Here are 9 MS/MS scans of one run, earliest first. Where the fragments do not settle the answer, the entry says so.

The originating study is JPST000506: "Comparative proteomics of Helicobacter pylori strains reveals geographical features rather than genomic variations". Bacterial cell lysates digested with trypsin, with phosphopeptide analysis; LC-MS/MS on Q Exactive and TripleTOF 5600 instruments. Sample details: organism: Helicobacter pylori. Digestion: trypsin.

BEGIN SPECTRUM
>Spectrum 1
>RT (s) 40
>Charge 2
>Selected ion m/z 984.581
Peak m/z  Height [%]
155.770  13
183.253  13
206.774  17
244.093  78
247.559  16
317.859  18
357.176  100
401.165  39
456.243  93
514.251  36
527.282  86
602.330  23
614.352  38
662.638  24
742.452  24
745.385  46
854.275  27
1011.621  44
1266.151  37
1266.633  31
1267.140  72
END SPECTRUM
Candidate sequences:
1. (cam)-DALVAFALVGVLKPVVGDK (confidence 35%)
2. another sequence or form (confidence 65%)
Neutral mass: 1967.147 Da
Peak assignments: b2 = 244.093, b3 = 357.176, b4 = 456.243, b5 = 527.282, y6 = 614.352, y7 = 742.452, b7 = 745.385, y10 = 1011.621

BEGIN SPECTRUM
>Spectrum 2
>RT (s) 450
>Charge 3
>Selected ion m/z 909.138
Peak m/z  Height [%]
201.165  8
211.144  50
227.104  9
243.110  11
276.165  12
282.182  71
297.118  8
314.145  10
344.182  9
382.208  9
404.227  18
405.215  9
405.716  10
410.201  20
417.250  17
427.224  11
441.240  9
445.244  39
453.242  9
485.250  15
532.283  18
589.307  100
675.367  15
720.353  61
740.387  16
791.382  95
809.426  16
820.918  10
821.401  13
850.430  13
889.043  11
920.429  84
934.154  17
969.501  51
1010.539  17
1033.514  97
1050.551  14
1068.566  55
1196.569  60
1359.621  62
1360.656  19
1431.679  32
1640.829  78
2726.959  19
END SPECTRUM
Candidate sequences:
1. QNAIALESAAVP(ox)LAYYLEAMGQQTR picked at isotope +1 (confidence 90%)
Modified residues: oxidation on P12
Neutral mass: 2724.392 Da (M+1 peak)
Peak assignments: b2 = 243.110, y2 = 276.165, b3-NH3 = 297.118, b3 = 314.145, y3 = 404.227, b4-NH3 = 410.201, b4 = 427.224, y4 = 532.283, y5 = 589.307, y6 = 720.353, b7 = 740.387, y7 = 791.382, b8-H2O = 809.426, y8 = 920.429, b10 = 969.501, y9 = 1033.514, b11-H2O = 1050.551, b11 = 1068.566, y10 = 1196.569, y11 = 1359.621

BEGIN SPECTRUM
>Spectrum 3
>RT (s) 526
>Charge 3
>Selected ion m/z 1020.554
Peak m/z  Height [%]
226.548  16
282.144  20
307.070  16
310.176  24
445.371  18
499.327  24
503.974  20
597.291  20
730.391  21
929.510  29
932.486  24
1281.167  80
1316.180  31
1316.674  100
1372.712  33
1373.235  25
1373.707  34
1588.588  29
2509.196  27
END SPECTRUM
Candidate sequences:
1. KSVLASLLTFLNRNEC(cam)NIVGVSYLGYK picked at isotope +1 (confidence 30%)
2. KSVLASLLTFLN(deam)RNEC(cam)NIVGVSYLGYK (confidence 10%)
3. IHKPGYGVHNVFINWTPPSKKWQGLR (confidence 10%)
4. KSVLASLLTFLNRNEC(cam)N(deam)IVGVSYLGYK (confidence 10%)
5. another sequence or form (confidence 40%)
Neutral mass: 3058.640 Da (M+1 peak)
Peak assignments (top candidate): y2 = 310.176, b5 = 499.327, y6 = 730.391, b23-H2O^2+ = 1281.167, y23^2+ = 1316.180, y23^2+ isotope = 1316.674, y12 = 1372.712, y12 isotope = 1373.707

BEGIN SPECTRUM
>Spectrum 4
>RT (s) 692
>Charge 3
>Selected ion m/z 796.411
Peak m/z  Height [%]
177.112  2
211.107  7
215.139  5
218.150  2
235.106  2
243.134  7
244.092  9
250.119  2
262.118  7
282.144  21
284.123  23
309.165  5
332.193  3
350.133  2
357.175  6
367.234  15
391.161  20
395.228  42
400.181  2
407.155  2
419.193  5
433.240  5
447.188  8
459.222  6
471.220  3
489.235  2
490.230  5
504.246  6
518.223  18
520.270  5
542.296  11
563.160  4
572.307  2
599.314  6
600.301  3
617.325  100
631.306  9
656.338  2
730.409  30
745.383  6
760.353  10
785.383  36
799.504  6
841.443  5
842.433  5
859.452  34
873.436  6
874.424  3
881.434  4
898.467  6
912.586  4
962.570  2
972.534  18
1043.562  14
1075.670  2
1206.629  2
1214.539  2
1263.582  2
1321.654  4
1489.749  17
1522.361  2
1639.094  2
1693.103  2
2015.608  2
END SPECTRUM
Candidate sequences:
1. LN(-nh3)AIFNEIPADYAIELPSTNAK (confidence 75%)
2. another sequence or form (confidence 25%)
Neutral mass: 2386.211 Da
Peak assignments: b2 = 211.107, internal EI-CO = 215.139, y2 = 218.150, internal YA = 235.106, internal EI = 243.134, internal NE = 244.092, internal FN = 262.118, b3 = 282.144, internal PAD = 284.123, y6^2+ = 309.165, y3 = 332.193, internal ADY = 350.133, internal NEI = 357.175, a4 = 367.234, internal FNE = 391.161, b4 = 395.228, internal PSTN = 400.181, y4 = 433.240, internal PADY = 447.188, internal PSTNA = 471.220, internal IFNE = 504.246, internal PADYA = 518.223, y5 = 520.270, b5 = 542.296, y6-H2O = 599.314, y6-NH3 = 600.301, y6 = 617.325, internal PADYAI = 631.306, b6 = 656.338, y7 = 730.409, y14^2+ = 745.383, b7 = 785.383, y8-H2O = 841.443, y8-H2O isotope = 842.433, y8 = 859.452, b8-NH3 = 881.434, b8 = 898.467, y9 = 972.534, y10 = 1043.562, y11 = 1206.629, y12 = 1321.654, y14 = 1489.749

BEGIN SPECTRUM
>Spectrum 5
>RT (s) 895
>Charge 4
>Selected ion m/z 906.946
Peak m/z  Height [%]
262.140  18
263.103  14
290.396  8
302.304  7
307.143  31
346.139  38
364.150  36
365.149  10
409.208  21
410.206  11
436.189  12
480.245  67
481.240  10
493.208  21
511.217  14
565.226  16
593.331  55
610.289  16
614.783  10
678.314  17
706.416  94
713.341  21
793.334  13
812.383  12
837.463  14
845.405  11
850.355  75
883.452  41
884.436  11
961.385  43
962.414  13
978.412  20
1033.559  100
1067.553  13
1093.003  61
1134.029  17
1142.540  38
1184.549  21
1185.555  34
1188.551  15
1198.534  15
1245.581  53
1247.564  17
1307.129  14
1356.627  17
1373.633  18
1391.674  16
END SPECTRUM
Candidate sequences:
1. AN(deam)AQAEILNLAQQVADNFHSIQGPIQGDLEEC(cam)K picked at isotope +2 (confidence 30%)
2. ANAQAEILNLAQQVADNFHSIQGPIQGDLEEC(cam)K picked at isotope +3 (confidence 20%)
3. ANAQAEILN(deam)LAQQVADNFHSIQGPIQGDLEEC(cam)K picked at isotope +2 (confidence 15%)
4. ANAQAEILNLAQQVADN(deam)FHSIQGPIQGDLEEC(cam)K picked at isotope +2 (confidence 10%)
5. another sequence or form (confidence 25%)
Deamidation and a 13C precursor both add about 1 Da.
Neutral mass: 3623.755 Da (M+2 peak)
Peak assignments (top candidate): y2 = 307.143, y3 = 436.189, y4 = 565.226, y11-NH3^2+ = 614.783, y5 = 678.314, y6 = 793.334, y7 = 850.355, y8-NH3 = 961.385, y8 = 978.412, y32^3+ = 1184.549, y10 = 1188.551, y11 = 1245.581, y12-NH3 = 1356.627, y12 = 1373.633

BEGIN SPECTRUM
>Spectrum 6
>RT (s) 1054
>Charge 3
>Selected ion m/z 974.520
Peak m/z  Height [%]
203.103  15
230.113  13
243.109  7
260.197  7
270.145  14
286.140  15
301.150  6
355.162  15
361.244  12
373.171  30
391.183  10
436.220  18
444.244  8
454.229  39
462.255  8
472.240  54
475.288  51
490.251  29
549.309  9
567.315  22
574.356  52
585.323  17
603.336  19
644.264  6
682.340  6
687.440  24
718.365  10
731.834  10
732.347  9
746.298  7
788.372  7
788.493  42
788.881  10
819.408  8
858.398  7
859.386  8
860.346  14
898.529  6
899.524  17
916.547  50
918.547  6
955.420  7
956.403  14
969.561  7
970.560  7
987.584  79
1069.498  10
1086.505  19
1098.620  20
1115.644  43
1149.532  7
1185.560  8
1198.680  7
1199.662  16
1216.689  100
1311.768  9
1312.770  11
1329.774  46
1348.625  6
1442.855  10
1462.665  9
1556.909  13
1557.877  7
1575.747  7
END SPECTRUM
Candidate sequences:
1. TTTSVIDTTNDAQNLLTQAQTIINTLK picked at isotope +3 (confidence 98%)
Modified residues: none
From protein: HopQ (hopQ, Q3KRX0)
Taxon: Helicobacter pylori
Neutral mass: 2920.538 Da (M+3 peak)
Peak assignments: b2 = 203.103, y2 = 260.197, b3-H2O = 286.140, internal TQA = 301.150, y3 = 361.244, b4-H2O = 373.171, b4 = 391.183, a5 = 462.255, b5-H2O = 472.240, y4 = 475.288, b5 = 490.251, b6-H2O = 585.323, b6 = 603.336, b7 = 718.365, b8 = 819.408, b11 = 1149.532, b13 = 1348.625, b14 = 1462.665, b15 = 1575.747

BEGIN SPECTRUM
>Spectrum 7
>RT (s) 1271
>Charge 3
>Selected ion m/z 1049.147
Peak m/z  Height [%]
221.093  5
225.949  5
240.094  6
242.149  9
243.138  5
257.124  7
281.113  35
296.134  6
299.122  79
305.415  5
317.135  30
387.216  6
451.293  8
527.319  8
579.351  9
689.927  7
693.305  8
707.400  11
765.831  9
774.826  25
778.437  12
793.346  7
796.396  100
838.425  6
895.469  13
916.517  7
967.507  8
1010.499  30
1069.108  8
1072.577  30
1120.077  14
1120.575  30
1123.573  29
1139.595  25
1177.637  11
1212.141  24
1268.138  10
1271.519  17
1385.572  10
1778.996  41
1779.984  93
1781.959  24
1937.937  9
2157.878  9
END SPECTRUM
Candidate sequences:
1. TH(cam)ADSSDSATLQNYIETMLDVPFGQYGK (confidence 30%)
2. (cam)-THADSSDSATLQNYIETMLDVPFGQYGK (confidence 5%)
3. another sequence or form (confidence 65%)
The fragments leave the site open.
Neutral mass: 3144.419 Da
Peak assignments (top candidate): b2 = 296.134, b13^2+ = 693.305, b14-H2O^2+ = 765.831, b14^2+ = 774.826, y7 = 796.396, y8 = 895.469, y9 = 1010.499, y10 = 1123.573, b12 = 1271.519, b13 = 1385.572

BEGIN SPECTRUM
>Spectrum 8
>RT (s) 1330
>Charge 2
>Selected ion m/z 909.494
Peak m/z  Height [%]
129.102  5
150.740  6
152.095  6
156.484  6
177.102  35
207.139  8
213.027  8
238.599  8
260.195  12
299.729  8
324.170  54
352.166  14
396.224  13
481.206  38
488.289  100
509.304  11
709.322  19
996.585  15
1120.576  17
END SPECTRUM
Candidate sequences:
1. (cam)-FFELDIPNALIPMIK (confidence 40%)
2. another sequence or form (confidence 60%)
Neutral mass: 1816.973 Da
Peak assignments: y1-H2O = 129.102, a1 = 177.102, y2 = 260.195, a2 = 324.170, b2 = 352.166, internal IPNA = 396.224, b3 = 481.206, y4 = 488.289, internal PNALI = 509.304, b5 = 709.322, y9 = 996.585

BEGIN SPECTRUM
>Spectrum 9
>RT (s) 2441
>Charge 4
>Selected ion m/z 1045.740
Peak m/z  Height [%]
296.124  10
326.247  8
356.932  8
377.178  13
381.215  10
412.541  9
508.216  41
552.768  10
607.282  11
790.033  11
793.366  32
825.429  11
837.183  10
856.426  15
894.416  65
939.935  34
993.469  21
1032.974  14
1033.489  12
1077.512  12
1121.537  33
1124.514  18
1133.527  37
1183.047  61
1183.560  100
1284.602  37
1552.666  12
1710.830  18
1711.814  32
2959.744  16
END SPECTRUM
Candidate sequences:
1. RDPQTNLPNHDM(ox)VWDFWSNVPESLYQVTWVMSDR picked at isotope +1 (confidence 80%)
2. another sequence or form (confidence 20%)
Neutral mass: 4178.931 Da (M+1 peak)
Peak assignments: y3 = 377.178, y4 = 508.216, y9-NH3^2+ = 552.768, y5 = 607.282, y6 = 793.366, b7 = 825.429, y7 = 894.416, y8 = 993.469, y9 = 1121.537, y10 = 1284.602, y14 = 1710.830, y14 isotope = 1711.814